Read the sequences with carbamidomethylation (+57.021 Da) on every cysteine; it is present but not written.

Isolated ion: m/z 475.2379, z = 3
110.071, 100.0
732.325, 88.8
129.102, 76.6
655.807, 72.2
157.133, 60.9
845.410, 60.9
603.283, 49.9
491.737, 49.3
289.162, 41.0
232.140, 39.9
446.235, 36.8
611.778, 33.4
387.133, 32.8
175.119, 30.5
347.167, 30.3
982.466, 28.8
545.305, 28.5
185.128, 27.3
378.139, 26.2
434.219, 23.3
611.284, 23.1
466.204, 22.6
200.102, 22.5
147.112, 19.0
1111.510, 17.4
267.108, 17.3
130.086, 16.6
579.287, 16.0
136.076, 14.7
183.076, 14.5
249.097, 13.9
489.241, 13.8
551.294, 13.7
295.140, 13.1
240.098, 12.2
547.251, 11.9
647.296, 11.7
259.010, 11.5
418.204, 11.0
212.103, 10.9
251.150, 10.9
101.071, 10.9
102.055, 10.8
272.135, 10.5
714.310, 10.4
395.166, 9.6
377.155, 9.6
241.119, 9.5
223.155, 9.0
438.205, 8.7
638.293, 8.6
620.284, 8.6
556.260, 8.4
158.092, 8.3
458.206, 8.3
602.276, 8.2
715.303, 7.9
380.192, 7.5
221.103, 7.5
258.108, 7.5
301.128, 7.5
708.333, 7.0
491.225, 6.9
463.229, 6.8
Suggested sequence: IAQEHIENAENR [confident]
Mods: none | Elemental formula: C58H94N20O22 | Calculated mass: 1422.6852 Da | Mass error: +4.7 ppm | Intensity explained: 67% | Bonds covered: 11 of 11 | Measured neutral mass: 1422.692 Da
Fragment annotation:
y1	175.12
y2	289.16
y3	418.20
y4	489.24
y5	603.28
y6	732.33
y7	845.41
y8	982.47
y8^2	491.74
y9	1111.51
y9^2	556.26
y10^2	620.28
y11^2	655.81
b2	185.13
b5	579.29
y1-NH3	158.09
y2-NH3	272.14
y6-H2O	714.31
y6-NH3	715.30
y9-H2O^2	547.25
y10-H2O^2	611.28
y10-NH3^2	611.78
y11-NH3^2	647.30
a2	157.13
a5	551.29
internal AQ	200.10
internal HI-CO	223.16
internal QE-H2O	240.10
internal EH-H2O	249.10
internal HI	251.15
internal QE	258.11
internal EH	267.11
internal QEH-H2O	377.16
internal EHI	380.19
internal QEH	395.17
internal AQEH	466.20
immonium Q	101.07
immonium E	102.06
immonium H	110.07

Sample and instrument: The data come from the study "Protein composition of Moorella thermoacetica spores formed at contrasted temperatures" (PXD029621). This sample is of Moorella thermoacetica ATCC 39073 origin. Sample details: strain: ATCC 39073; material: spores; treatment: sporulation at 55 °C; medium: meat liver agar; extract: total spore protein extract. Enzymatic digestion was performed using trypsin. The fragmentation method was HCD, and the measurements were made on Exactive Plus.